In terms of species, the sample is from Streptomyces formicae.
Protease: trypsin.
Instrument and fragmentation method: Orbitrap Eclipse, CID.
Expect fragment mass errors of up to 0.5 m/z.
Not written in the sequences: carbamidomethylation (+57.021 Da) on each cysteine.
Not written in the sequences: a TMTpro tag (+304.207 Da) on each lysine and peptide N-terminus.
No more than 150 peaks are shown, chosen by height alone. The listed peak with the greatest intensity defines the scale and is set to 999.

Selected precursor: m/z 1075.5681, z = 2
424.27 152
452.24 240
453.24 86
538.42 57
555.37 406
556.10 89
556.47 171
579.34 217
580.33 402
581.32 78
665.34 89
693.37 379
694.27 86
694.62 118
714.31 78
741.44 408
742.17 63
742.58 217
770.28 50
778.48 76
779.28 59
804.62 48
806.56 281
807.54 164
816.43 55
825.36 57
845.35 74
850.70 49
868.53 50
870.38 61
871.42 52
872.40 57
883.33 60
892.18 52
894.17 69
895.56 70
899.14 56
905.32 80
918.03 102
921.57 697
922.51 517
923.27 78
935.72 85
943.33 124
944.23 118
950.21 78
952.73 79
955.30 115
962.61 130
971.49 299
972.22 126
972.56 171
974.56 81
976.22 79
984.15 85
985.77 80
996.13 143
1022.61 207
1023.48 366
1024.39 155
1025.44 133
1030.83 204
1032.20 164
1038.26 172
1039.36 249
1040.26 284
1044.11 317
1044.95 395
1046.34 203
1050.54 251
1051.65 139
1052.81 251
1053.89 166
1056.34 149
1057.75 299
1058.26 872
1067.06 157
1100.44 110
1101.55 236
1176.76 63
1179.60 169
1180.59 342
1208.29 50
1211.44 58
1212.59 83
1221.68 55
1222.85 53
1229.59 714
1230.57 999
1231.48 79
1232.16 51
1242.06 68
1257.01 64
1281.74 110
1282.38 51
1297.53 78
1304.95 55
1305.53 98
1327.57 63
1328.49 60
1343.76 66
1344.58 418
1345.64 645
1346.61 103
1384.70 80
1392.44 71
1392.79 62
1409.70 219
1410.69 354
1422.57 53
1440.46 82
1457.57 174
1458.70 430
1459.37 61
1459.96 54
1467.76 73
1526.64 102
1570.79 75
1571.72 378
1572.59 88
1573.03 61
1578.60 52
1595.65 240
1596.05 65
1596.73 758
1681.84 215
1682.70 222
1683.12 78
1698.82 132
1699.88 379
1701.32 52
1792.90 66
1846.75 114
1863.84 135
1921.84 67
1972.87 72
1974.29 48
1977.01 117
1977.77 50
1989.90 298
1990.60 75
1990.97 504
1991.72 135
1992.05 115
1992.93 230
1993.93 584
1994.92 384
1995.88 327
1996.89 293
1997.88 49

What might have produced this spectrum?
FQLLDEETEGEPVALR
P(correct): 0.99

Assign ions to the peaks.
y5 (555.37); y7 (741.44); y8 (870.38); y9 (971.49); y10 (1100.44); y11 (1229.59); y12 (1344.58); y13 (1457.57); y14 (1570.79); y15 (1698.82); b1 (452.24); b2 (580.33); b3 (693.37); b4 (806.56); b5 (921.57); b6 (1050.54); b7 (1179.60); b9 (1409.70); b11 (1595.65); y5-NH3 (538.42); y11-NH3 (1212.59); y12-NH3 (1327.57); y15-NH3 (1681.84); b9-NH3 (1392.79); a1 (424.27); a3 (665.34); a4 (778.48); a6 (1022.61); b1 M+1 (453.24); b2 M+1 (581.32); b3 M+1 (694.27); b4 M+1 (807.54); b5 M+1 (922.51); b6 M+1 (1051.65); y12-NH3 M+1 (1328.49); y15-NH3 M+1 (1682.70)

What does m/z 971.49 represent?
The ion y9 gives the peak at m/z 971.49; it corresponds to the last 9 residues (TEGEPVALR), charge 1+.

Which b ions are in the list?
b1, b2, b3, b4, b5, b6, b7, b9 and b11.

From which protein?
Hydroxyurea phosphotransferase (KY5_3704c, A0A291QAS2), residues 71 to 86.